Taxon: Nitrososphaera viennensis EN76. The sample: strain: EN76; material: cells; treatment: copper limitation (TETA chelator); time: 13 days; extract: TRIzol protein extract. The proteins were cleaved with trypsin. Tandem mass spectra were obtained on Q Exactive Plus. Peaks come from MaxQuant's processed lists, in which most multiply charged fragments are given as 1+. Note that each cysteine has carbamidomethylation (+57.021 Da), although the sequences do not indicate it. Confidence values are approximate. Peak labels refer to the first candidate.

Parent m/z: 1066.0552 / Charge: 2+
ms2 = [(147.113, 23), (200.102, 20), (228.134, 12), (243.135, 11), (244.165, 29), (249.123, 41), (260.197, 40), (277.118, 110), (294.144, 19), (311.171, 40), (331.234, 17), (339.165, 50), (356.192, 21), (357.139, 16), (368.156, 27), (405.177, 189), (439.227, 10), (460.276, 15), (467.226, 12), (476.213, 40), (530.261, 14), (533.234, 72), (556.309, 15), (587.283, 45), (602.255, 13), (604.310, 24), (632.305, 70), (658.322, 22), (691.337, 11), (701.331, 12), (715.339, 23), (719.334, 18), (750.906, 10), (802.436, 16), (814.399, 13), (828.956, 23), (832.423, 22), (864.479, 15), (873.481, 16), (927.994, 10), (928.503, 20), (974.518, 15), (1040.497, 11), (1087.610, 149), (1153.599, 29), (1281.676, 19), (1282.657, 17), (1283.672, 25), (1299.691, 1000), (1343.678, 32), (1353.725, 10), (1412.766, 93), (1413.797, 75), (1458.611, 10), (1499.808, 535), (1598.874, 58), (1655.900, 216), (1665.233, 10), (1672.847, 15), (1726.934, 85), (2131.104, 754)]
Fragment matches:
m/z 147.113: y1
m/z 260.197: y2
m/z 331.234: y3
m/z 460.276: y4
m/z 802.436: y7
m/z 873.481: y8
m/z 974.518: y9
m/z 1087.610: y10
m/z 1299.691: y12
m/z 1412.766: y13
m/z 1499.808: y14
m/z 1598.874: y15
m/z 1655.900: y16
m/z 1726.934: y17
m/z 927.994: y18²⁺
m/z 277.118: b2
m/z 405.177: b3
m/z 476.213: b4
m/z 533.234: b5
m/z 632.305: b6
m/z 719.334: b7
m/z 832.423: b8
m/z 1281.676: y12-H2O
m/z 1282.657: y12-NH3
m/z 701.331: b7-H2O
m/z 249.123: a2
m/z 604.310: a6
m/z 691.337: a7
m/z 2131.104: precursor
m/z 200.102: internal-QA
m/z 228.134: internal-AGV
m/z 356.192: internal-QAGV
m/z 928.503: y18²⁺ 13C
First choice: FEQAGVSLPDLTAARDEALK [high]
Modifications: none
Formula: C93H151N25O32
Monoisotopic mass: 2130.0957 Da
Precursor mass error: +0.1 ppm
Explained intensity: 86%
Backbone bonds with an ion: 15 of 19
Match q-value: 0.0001
Precursor neutral mass: 2130.096 Da
Stretches of unproven order: F1-E2, P9-D10, A14-D16